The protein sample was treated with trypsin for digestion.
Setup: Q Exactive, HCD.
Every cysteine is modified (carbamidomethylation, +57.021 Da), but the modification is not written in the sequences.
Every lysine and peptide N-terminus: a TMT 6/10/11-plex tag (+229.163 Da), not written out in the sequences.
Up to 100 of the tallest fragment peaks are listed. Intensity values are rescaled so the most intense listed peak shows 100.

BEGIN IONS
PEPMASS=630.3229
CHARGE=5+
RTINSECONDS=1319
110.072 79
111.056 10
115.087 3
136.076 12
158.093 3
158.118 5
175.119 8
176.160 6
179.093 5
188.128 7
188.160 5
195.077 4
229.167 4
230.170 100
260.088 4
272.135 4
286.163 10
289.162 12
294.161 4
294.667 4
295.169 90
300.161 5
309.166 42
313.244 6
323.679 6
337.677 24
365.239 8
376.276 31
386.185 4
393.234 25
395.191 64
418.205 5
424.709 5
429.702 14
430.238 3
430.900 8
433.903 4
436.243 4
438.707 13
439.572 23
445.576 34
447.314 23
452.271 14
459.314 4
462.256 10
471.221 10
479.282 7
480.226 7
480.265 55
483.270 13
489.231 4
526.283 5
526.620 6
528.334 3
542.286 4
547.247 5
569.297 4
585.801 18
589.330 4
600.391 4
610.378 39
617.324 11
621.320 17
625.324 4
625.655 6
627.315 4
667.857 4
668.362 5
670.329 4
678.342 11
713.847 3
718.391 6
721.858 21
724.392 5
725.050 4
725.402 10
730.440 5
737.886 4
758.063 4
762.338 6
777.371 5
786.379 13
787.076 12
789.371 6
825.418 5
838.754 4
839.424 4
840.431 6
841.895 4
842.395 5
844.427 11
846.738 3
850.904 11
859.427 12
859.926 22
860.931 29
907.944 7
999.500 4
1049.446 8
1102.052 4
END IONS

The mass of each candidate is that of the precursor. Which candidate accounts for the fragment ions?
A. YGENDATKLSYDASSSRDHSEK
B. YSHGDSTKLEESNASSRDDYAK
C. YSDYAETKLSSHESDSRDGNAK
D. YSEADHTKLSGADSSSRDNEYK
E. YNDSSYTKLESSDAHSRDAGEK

B - YSHGDSTKLEESNASSRDDYAK.

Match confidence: 0.99
Fragment ions:
- 110.072: imm. H
- 136.076: imm. Y
- 230.170: whole tag
- 260.088: int. GDS
- 272.135: int. RD
- 300.161: b_3-H2O^2+
- 309.166: b_3^2+
- 337.677: b_4^2+
- 365.239: a_1
- 376.276: y_1
- 386.185: b_5-H2O^2+
- 393.234: b_1
- 395.191: b_5^2+
- 429.702: b_6-H2O^2+
- 438.707: b_6^2+
- 445.576: b_8^3+
- 447.314: y_2
- 452.271: a_2
- 459.314: int. TK
- 462.256: b_2-H2O
- 480.226: b_7-H2O^2+
- 480.265: b_2
- 483.270: b_9^3+
- 489.231: b_7^2+
- 526.283: b_10^3+
- 526.620: b_10^3+ iso1
- 542.286: y_7^2+
- 569.297: b_11^3+
- 585.801: y_8^2+
- 589.330: a_3
- 600.391: int. KLE
- 610.378: y_3
- 617.324: b_3
- 621.320: y_9^2+
- 667.857: b_8^2+
- 668.362: b_8^2+ iso1
- 678.342: y_10^2+
- 721.858: y_11^2+
- 725.402: y_4
- 758.063: y_16^3+
- 777.371: y_12-H2O^2+
- 786.379: y_12^2+
- 787.076: y_17^3+
- 789.371: b_5
- 825.418: y_18^3+
- 840.431: y_5
- 841.895: y_13-H2O^2+
- 842.395: y_13-NH3^2+
- 844.427: y_19^3+
- 846.738: b_19^3+
- 850.904: y_13^2+